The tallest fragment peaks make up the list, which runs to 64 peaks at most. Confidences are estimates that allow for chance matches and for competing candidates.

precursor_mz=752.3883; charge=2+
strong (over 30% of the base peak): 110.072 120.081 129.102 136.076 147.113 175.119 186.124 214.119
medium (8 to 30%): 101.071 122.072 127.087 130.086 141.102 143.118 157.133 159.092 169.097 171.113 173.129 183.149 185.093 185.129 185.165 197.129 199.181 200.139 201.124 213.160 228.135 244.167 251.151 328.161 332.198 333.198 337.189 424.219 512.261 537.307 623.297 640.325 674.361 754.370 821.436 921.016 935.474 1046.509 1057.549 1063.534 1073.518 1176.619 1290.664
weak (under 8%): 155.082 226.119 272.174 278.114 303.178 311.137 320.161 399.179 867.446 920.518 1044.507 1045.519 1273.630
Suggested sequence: NVNIQNFHISW(kyn)K
Reliability: 90%
PTMs: oxidation to kynurenine on W11
Calculated mass: 1502.7630 Da
Share of listed intensity explained: 63%
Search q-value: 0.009
From protein: Alpha-actinin-1 (ACTN1, P12814)
Protein positions: 163-174
Observed mass: 1502.762 Da
Residues whose order the peaks leave open: N1-V2
What each peak is: 101.07 -> immonium Q, 110.07 -> immonium H, 120.08 -> immonium F, 129.10 -> y1-H2O, 130.09 -> y1-NH3, 147.11 -> y1, 159.09 -> immonium W, 173.13 -> IS-CO internal, 186.12 -> a2, 200.14 -> NI-CO internal, 201.12 -> IS internal, 214.12 -> b2, 228.14 -> NI internal, 251.15 -> HI internal, 278.11 -> SW(kyn) internal, 311.14 -> b3-NH3, 320.16 -> y2-NH3, 328.16 -> b3, 337.19 -> y2, 399.18 -> NFH internal, 424.22 -> y3, 512.26 -> NFHI internal, 537.31 -> y4, 674.36 -> y5, 821.44 -> y6, 935.47 -> y7, 1045.52 -> y8-H2O, 1046.51 -> y8-NH3, 1063.53 -> y8, 1176.62 -> y9, 1273.63 -> y10-NH3, 1290.66 -> y10

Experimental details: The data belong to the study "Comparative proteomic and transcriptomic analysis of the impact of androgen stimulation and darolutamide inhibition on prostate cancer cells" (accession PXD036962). Sample: Homo sapiens. Sample details: strain: VCaP; material: prostate cancer cell line. Protease: trypsin. How were the spectra acquired? On Q Exactive Plus, using HCD.